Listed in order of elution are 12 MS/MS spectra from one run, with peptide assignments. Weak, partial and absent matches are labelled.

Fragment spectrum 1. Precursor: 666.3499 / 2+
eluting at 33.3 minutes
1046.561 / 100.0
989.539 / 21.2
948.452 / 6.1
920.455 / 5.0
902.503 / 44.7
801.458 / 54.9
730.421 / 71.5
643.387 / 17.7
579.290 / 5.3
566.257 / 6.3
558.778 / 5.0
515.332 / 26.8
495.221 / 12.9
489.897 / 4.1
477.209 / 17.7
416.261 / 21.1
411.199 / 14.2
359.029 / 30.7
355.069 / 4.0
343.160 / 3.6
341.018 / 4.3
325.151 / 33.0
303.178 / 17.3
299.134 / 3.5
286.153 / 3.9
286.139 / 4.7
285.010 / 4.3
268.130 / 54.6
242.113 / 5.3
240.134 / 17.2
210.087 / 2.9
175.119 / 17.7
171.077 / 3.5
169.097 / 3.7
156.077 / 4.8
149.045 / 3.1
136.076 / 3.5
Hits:
#1 EK[+27.9949]GSTASQVLQR [fairly confident]
Modifications: formylation on K2
Precursor error: +0.9 ppm
Explained intensity: 75%
Annotated peaks: 175.119: y1, 268.130: b2-H2O, 286.139: b2, 286.153: y2-NH3, 303.178: y2, 325.151: b3-H2O, 343.160: b3, 416.261: y3, 515.332: y4, 579.290: b11 2+, 643.387: y5, 730.421: y6, 801.458: y7, 902.503: y8, 989.539: y9, 1046.561: y10

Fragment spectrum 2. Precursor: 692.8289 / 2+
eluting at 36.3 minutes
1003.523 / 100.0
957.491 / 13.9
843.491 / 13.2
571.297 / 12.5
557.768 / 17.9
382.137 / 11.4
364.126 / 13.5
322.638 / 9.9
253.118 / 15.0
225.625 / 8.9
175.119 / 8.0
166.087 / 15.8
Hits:
#1 EDHPARPTVESF [fairly confident]
Modifications: none
Precursor error: +1.0 ppm
Explained intensity: 72%
Annotated peaks: 166.087: y1, 253.118: y2, 364.126: b3-H2O, 382.137: b3, 557.768: b10-H2O 2+, 1003.523: y9

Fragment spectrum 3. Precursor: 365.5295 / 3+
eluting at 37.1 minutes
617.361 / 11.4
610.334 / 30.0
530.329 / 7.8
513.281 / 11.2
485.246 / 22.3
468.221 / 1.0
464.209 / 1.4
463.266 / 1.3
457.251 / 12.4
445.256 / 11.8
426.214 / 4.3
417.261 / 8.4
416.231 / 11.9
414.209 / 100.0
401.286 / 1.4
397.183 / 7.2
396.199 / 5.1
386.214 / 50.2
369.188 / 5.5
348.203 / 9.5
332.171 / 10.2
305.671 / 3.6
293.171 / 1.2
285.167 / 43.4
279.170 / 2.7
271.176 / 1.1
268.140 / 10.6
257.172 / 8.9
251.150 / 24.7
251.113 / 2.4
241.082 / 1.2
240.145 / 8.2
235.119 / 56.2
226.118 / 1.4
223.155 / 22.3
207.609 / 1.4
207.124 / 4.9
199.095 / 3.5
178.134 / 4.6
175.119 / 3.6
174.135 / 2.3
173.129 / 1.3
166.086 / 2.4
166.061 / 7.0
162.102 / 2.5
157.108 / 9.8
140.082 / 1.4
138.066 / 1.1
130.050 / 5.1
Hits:
#1 RQEAPPHIF [confident]
Modifications: none
Precursor error: -0.2 ppm
Explained intensity: 83%
Annotated peaks: 166.086: y1, 199.095: b3-NH3 2+, 207.124: int. PH-CO, 207.609: b3 2+, 223.155: int. HI-CO, 235.119: int. PH, 251.150: int. HI, 257.172: a2, 268.140: b2-NH3, 279.170: y2, 285.167: b2, 305.671: y5 2+, 332.171: int. PPH, 348.203: int. PHI, 386.214: a3, 396.199: b3-H2O, 397.183: b3-NH3, 414.209: b3, 416.231: y3, 445.256: int. PPHI, 457.251: a4, 468.221: b4-NH3, 485.246: b4, 513.281: y4, 610.334: y5

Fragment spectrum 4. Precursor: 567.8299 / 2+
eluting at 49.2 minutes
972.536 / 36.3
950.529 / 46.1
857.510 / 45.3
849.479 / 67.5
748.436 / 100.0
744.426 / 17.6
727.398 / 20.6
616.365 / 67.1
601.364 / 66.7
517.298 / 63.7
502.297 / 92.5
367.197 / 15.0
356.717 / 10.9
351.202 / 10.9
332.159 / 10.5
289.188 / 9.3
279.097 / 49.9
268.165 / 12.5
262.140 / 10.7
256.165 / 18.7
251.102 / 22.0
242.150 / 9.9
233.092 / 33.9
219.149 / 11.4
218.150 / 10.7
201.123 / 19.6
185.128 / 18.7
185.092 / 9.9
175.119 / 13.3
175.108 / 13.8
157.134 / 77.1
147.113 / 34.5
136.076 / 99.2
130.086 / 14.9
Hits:
#1 ALTTFVGK[+27.9949]AAK [fairly confident]
Modifications: formylation on K8
Precursor error: +0.7 ppm
Explained intensity: 49%
Annotated peaks: 130.086: y1-NH3, 147.113: y1, 157.134: a2, 185.128: b2, 201.123: y2-NH3, 218.150: y2, 268.165: b3-H2O, 289.188: y3, 502.297: y5, 601.364: y6, 748.436: y7, 849.479: y8, 950.529: y9

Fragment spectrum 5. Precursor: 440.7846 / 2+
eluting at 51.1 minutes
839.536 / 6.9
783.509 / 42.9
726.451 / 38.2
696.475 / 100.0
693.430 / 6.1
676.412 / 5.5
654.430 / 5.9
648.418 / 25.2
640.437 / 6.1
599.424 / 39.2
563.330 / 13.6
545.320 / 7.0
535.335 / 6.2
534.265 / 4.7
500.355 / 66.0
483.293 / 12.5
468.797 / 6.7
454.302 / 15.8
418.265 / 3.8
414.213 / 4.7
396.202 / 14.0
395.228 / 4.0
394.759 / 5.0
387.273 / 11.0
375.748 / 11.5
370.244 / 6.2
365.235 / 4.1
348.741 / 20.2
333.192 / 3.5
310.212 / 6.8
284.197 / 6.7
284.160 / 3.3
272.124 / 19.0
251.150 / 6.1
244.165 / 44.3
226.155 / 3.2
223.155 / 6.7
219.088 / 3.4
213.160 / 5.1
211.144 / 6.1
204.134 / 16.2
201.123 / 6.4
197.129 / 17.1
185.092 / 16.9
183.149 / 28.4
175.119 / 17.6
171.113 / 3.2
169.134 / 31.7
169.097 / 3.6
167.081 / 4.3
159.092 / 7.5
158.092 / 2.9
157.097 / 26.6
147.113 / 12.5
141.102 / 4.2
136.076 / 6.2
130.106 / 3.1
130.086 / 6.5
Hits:
#1 PSPVLVLR [confident]
Modifications: none
Precursor error: +0.5 ppm
Explained intensity: 51%
Annotated peaks: 157.097: a2, 158.092: y1-NH3, 167.081: b2-H2O, 169.134: int. PV-CO, 175.119: y1, 185.092: b2, 197.129: int. PV, 213.160: int. VL, 284.160: int. SPV, 310.212: int. PVL, 348.741: y6 2+, 370.244: y3-NH3, 387.273: y3, 500.355: y4, 599.424: y5, 696.475: y6, 783.509: y7

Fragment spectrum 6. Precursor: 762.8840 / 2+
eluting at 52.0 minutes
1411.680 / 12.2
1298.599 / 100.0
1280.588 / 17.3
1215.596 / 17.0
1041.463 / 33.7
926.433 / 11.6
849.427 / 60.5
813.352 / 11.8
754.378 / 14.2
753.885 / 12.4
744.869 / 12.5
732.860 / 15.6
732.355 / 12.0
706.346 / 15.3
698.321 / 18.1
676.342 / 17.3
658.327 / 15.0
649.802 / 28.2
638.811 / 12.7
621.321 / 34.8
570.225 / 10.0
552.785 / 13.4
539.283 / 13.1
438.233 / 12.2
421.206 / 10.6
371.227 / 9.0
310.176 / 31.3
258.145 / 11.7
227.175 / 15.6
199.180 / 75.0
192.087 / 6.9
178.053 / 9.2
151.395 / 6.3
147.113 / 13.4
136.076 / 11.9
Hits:
#1 LLGSIDIDHTQYK + a sodium ion in place of a proton (+21.982 Da) (site open) [fairly confident]
Annotated peaks: 136.076: immonium Y, 147.113: y1, 199.180: a2, 227.175: b2, 258.145: int. LGS, 310.176: y2, 371.227: b4, 421.206: y3-NH3, 438.233: y3, 539.283: y4, 649.802: y11 2+, 658.327: y5-H2O, 676.342: y5, 706.346: y12 2+, 753.885: precursor-H2O 2+, 754.378: precursor-NH3 2+, 813.352: y6, 849.427: b8, 926.433: y7, 1041.463: y8, 1215.596: b11, 1280.588: y11-H2O, 1298.599: y11, 1411.680: y12

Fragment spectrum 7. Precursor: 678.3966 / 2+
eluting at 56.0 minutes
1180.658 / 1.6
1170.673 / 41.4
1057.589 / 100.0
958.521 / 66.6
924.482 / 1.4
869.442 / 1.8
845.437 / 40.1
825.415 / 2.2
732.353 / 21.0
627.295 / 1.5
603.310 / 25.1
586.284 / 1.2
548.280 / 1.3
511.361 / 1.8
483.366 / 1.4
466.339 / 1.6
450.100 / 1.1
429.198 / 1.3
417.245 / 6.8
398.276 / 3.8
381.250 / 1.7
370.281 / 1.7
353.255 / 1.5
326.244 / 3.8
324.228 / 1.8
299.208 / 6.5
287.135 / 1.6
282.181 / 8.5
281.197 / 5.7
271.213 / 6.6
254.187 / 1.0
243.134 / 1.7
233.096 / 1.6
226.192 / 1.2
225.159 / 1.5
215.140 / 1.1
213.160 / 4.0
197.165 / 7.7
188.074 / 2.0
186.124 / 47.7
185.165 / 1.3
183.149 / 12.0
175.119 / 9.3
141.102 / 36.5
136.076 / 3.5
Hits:
#1 [+57.0215]-KLVILEGELER [leaning]
#2 K[+57.0215]LVILEGELER [doubtful]
The doubt is over which residue is modified.
Annotated peaks for the leading candidate: 175.119: y1, 185.165: int. LV-CO, 186.124: b1, 213.160: int. LV, 215.140: int. LE-CO, 243.134: int. LE, 271.213: a2, 281.197: b2-H2O, 282.181: b2-NH3, 287.135: y2-NH3, 299.208: b2, 326.244: int. LVI, 370.281: a3, 381.250: b3-NH3, 398.276: b3, 417.245: y3, 429.198: int. LEGE, 483.366: a4, 511.361: b4, 586.284: y5-NH3, 603.310: y5, 732.353: y6, 845.437: y7, 958.521: y8, 1057.589: y9, 1170.673: y10

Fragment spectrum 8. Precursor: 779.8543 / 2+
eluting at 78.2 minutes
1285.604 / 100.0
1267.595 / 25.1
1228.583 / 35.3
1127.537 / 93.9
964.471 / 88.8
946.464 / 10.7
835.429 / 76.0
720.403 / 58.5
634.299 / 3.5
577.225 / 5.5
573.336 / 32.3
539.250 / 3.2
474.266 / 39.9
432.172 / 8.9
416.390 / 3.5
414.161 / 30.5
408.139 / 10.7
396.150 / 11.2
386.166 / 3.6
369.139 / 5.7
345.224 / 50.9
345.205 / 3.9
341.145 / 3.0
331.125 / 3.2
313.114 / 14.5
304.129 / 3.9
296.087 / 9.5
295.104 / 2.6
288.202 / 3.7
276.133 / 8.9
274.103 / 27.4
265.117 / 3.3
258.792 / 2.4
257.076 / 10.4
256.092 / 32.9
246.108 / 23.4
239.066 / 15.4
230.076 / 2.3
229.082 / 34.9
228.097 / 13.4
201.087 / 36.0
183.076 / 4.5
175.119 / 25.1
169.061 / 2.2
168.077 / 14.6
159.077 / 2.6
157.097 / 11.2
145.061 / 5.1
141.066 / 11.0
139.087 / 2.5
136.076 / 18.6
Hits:
#1 [+57.0215]-DTGTYEDFVEGLR [tentative]
#2 D[+57.0215]TGTYEDFVEGLR [doubtful]
The doubt is over which residue is modified.
Annotated peaks for the leading candidate: 136.076: immonium Y, 141.066: int. TG-H2O, 145.061: a1, 159.077: int. TG, 175.119: y1, 246.108: a2, 256.092: b2-H2O, 265.117: int. TY, 274.103: b2, 288.202: y2, 313.114: b3-H2O, 331.125: b3, 345.224: y3, 408.139: int. YED, 414.161: b4-H2O, 432.172: b4, 474.266: y4, 573.336: y5, 577.225: b5-H2O, 634.299: y11-H2O 2+, 720.403: y6, 835.429: y7, 946.464: y8-H2O, 964.471: y8, 1127.537: y9, 1228.583: y10, 1267.595: y11-H2O, 1285.604: y11

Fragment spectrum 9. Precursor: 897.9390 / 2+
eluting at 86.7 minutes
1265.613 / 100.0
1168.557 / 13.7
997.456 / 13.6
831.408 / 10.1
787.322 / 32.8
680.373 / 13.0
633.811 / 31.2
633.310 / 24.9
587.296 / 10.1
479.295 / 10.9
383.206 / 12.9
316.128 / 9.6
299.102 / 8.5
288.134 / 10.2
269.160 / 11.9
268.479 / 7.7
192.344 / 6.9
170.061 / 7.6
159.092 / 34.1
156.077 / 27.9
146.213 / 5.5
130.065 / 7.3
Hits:
#1 LTWEPPEFDGGSPILH [fairly confident]
Modifications: none
Precursor error: +0.6 ppm
Explained intensity: 73%
Annotated peaks: 156.077: y1, 159.092: immonium W, 269.160: y2, 288.134: int. TW, 316.128: int. WE, 383.206: b3-H2O, 479.295: y4, 633.310: y12 2+, 633.811: y12 2+ isotope, 680.373: y7, 1168.557: y11, 1265.613: y12

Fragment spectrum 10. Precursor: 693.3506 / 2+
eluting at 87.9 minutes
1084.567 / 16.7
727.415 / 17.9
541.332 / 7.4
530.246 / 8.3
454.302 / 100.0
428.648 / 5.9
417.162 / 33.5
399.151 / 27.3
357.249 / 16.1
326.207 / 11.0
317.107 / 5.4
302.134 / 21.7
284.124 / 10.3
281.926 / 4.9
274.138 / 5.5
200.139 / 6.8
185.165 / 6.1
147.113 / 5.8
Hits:
#1 [+27.9949]-SSVDLEWSPPLK [fairly confident]
Modifications: formylation on the N-terminus
Precursor error: -0.6 ppm
Explained intensity: 87%
Annotated peaks: 147.113: y1, 274.138: a3, 284.124: b3-H2O, 302.134: b3, 357.249: y3, 399.151: b4-H2O, 417.162: b4, 454.302: y4, 530.246: b5, 541.332: y5, 727.415: y6, 1084.567: y9

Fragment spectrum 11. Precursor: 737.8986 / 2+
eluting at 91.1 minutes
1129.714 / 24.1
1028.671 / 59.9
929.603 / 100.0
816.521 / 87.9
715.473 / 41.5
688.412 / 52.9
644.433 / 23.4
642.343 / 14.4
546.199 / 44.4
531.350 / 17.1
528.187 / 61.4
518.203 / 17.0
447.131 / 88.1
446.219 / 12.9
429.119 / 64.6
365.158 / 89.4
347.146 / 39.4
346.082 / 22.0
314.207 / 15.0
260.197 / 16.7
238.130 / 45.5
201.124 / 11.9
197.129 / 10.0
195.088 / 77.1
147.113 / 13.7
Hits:
#1 HGC[+47.9847]TVLTALGTILK [fairly confident]
Modifications: trioxidation on C3
Precursor error: -2.3 ppm
Explained intensity: 75%
Annotated peaks: 147.113: y1, 195.088: b2, 201.124: int. TV, 260.197: y2, 314.207: int. TVL, 346.082: b3, 429.119: b4-H2O, 447.131: b4, 518.203: a5, 528.187: b5-H2O, 531.350: y5, 546.199: b5, 644.433: y6, 715.473: y7, 816.521: y8, 929.603: y9, 1028.671: y10, 1129.714: y11

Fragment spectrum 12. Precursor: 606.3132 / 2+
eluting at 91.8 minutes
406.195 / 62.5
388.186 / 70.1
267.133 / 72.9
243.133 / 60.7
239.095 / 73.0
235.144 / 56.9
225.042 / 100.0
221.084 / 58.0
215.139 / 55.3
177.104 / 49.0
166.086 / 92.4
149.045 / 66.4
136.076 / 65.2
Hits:
#1 EIYVITPETF [leaning]
Annotated peaks: 136.076: immonium Y, 166.086: y1, 215.139: a2, 243.133: b2, 267.133: y2, 388.186: b3-H2O, 406.195: b3

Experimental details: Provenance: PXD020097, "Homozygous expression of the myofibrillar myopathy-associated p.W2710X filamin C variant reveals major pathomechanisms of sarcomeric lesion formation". The sample originates from Mus musculus. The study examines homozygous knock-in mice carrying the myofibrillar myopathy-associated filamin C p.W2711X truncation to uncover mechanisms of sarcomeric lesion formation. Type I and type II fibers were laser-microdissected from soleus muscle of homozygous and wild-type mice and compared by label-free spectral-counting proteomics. Conditions of this sample: material: soleus muscle fiber sarcoplasm, laser-microdissected; extract: tryptic digest. The peptides result from digestion with trypsin. MS instrument: Q Exactive.